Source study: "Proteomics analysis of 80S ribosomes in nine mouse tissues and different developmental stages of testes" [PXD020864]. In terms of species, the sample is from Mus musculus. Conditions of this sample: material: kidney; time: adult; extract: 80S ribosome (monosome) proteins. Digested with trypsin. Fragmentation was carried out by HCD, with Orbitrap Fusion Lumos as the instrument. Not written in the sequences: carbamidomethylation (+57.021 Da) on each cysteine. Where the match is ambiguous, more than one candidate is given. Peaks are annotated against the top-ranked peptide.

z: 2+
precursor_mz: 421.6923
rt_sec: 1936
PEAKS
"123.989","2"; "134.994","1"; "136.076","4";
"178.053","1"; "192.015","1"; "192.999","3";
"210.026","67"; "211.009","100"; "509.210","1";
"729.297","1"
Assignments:
136.08: Y immonium
Assignment: YGENFGR (confidence 0.60)